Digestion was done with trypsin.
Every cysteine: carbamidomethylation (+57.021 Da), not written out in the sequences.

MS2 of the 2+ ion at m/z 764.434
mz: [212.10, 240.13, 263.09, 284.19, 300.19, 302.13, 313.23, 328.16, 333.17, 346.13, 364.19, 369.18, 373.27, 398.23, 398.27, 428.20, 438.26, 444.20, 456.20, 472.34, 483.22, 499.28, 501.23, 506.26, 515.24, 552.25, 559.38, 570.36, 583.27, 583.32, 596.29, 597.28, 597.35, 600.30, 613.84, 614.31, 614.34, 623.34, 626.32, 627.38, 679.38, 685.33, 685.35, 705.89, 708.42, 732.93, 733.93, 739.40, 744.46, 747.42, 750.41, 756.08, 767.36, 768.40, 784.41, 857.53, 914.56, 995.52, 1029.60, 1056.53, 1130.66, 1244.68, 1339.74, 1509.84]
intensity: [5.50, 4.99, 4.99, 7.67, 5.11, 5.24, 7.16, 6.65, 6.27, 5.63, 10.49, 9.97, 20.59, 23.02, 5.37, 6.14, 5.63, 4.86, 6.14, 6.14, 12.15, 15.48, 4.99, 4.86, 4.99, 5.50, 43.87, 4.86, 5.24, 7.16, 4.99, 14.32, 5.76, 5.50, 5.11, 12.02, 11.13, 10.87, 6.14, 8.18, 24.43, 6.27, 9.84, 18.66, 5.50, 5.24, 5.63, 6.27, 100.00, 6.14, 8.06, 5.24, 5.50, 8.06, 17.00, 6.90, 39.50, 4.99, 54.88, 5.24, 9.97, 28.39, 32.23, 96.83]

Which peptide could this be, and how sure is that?
* VALNTDGLGQSVLLK (prob. 99%)

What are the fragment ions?
373.27: y3; 559.38: y5; 744.46: y7; 857.53: y8; 914.56: y9; 1029.60: y10; 1130.66: y11; 1244.68: y12; 679.38: y13++; 284.19: b3; 398.23: b4; 499.28: b5; 614.31: b6; 784.41: b8; 1056.53: b11; 613.84: y12-H2O++; 614.34: y12-NH3++; 1339.74: y13-H2O; 705.89: y14-H2O++; 596.29: b6-H2O; 597.28: b6-NH3; 300.19: internal SVL; 444.20: internal LNTD

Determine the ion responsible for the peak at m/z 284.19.
What appears at m/z 284.19 is b3, namely the first 3 residues (VAL), charge 1+.

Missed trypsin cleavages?
Missed cleavages: none.

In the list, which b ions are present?
b3, b4, b5, b6, b8 and b11.

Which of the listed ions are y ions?
y3, y5, y7, y8, y9, y10, y11, y12 and y13.